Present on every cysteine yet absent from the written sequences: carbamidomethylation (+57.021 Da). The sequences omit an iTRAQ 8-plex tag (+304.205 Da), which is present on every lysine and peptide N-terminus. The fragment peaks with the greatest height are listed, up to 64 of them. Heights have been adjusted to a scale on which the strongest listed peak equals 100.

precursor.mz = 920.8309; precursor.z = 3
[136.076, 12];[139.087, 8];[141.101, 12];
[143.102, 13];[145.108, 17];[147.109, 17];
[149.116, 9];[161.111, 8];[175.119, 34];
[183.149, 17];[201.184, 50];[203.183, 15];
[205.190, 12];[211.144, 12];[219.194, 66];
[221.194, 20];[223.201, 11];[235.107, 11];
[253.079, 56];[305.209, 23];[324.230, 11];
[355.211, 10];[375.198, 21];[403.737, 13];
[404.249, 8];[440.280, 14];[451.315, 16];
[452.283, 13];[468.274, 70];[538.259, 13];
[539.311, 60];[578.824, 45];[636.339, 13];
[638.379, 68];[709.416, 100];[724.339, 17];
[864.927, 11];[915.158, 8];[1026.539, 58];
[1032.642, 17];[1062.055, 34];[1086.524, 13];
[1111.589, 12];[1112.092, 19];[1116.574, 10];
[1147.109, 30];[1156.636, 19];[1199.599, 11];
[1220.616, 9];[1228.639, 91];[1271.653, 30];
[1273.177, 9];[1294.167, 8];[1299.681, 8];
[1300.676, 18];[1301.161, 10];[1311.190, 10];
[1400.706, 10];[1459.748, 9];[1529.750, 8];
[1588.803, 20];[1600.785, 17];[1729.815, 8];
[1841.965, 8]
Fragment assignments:
175.119 → y1 +R
375.198 → y3 +AE
538.259 → y4 +Y
724.339 → y5 +W
1156.636 → y6 +K
578.824 → y6^2+
1271.653 → y7 +D
636.339 → y7^2+
1400.706 → y8 +E
1529.750 → y9 +E
1600.785 → y10 +A
864.927 → y11^2+ +Q
1026.539 → y14^2+ +PIL
1062.055 → y15^2+ +A
1111.589 → y16^2+ +V
1147.109 → y17^2+ +A
468.274 → b1 +Y
539.311 → b2 +A
638.379 → b3 +V
709.416 → b4 +A
1032.642 → b7 +PIL
440.280 → a1
915.158 → parent-NH3^3+
183.149 → internal PI-CO
211.144 → internal PI
235.107 → internal YA
324.230 → internal PIL
452.283 → internal PILQ
136.076 → imm Y
1112.092 → y16^2+ M+1
Putative peptide: YAVAPILQAEEDKWYAER
How sure: high
Lower-ranked matches: nothing close
Modifications: only the fixed ones; Molecular formula: C113[13C]14H194N30[15N]2O36; Matched intensity: 56%; Protein: NADH dehydrogenase [ubiquinone] 1 alpha subcomplex subunit 13 (PTTT1_LOCUS39743, A0A8J9TBT7); Protein positions: 51-68; Species: Phaeodactylum tricornutum; Measured neutral mass: 2759.471 Da; Residues whose order the peaks leave open: P5-L7, A16-E17

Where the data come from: Sample from Phaeodactylum tricornutum. Proteins were proteolysed with trypsin. The instrument was LTQ Orbitrap Velos.